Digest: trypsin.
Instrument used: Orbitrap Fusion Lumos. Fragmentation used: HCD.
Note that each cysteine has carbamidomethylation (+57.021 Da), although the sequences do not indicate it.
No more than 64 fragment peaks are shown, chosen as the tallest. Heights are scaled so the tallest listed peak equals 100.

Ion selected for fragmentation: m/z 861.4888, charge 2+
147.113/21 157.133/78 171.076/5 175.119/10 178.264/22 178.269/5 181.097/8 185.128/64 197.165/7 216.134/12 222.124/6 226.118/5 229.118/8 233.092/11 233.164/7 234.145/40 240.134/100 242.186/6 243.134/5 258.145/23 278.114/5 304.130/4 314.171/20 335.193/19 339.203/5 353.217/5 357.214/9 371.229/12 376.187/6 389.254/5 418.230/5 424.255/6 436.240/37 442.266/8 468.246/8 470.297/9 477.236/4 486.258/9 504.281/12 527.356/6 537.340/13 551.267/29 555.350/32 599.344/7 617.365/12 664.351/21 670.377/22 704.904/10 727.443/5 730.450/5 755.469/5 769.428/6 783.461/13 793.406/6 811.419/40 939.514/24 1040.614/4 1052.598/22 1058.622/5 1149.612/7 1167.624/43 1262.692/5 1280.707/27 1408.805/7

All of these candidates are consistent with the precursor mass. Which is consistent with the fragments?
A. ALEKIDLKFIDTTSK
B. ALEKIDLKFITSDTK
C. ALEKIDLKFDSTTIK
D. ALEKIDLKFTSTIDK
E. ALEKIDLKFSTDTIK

The answer is ALEKIDLKFIDTTSK, option A. Matched fragment ions of the b and y series: 21 for A, 18 for B, 17 for C, 17 for D and 17 for E.

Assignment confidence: 0.99
Annotation:
147.11  y1
157.13  a2
185.13  b2
216.13  y2-H2O
229.12  internal ID
234.15  y2
240.13  internal EK-H2O
242.19  internal KI
243.13  internal LE
258.15  internal EK
314.17  b3
335.19  y3
353.22  internal LEK-H2O
357.21  internal KID
371.23  internal LEK
376.19  internal FID
389.25  internal LKF
418.23  y4-H2O
424.26  b4-H2O
436.24  y4
442.27  b4
470.30  internal KIDL
477.24  internal FIDT
486.26  internal EKID
504.28  internal DLKF
527.36  a5
537.34  b5-H2O
551.27  y5
555.35  b5
664.35  y6
670.38  b6
704.90  y12^2
755.47  a7
769.43  y13^2
783.46  b7
793.41  y7-H2O
811.42  y7
939.51  y8
1040.61  b9-H2O
1052.60  y9
1058.62  b9
1149.61  y10-H2O
1167.62  y10
1262.69  y11-H2O
1280.71  y11
1408.81  y12